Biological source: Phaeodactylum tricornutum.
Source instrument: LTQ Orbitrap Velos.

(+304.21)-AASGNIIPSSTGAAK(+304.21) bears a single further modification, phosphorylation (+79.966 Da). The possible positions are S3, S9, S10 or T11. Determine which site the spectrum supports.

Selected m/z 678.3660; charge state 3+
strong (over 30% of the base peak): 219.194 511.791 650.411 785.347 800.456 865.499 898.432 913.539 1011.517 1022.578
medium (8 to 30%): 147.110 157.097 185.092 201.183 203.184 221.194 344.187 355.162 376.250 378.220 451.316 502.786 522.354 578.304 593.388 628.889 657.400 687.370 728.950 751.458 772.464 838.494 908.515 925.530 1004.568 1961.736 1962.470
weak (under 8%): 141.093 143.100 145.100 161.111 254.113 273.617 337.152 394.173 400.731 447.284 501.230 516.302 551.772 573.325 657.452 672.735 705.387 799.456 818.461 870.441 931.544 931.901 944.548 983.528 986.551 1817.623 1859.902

Ion evidence (b5 at 785.347, b6 at 898.432 and y8 at 1022.578) fits S3, not S9. The site that agrees with b5 at 785.347, b6 at 898.432 and y8 at 1022.578 is S3 and not S10. What is seen for b5 at 785.347, b6 at 898.432 and y8 at 1022.578 fits S3 and does not fit T11. The modification is assigned to S3: (+304.21)-AAS(+79.97)GNIIPSSTGAAK(+304.21).

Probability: 99%
Peak assignments:
- 157.097: PS-CO internal
- 185.092: PS internal
- 376.250: b1
- 447.284: b2
- 451.316: y1
- 501.230: PSSTGA internal
- 502.786: y8-H2O^2
- 511.791: y8^2
- 516.302: b3-H3PO4
- 522.354: y2
- 573.325: b4-H3PO4
- 593.388: y3
- 650.411: y4
- 687.370: b5-H3PO4
- 751.458: y5
- 785.347: b5
- 800.456: b6-H3PO4
- 838.494: y6
- 870.441: a6
- 898.432: b6
- 913.539: b7-H3PO4
- 925.530: y7
- 983.528: a7
- 1004.568: y8-H2O
- 1011.517: b7
- 1022.578: y8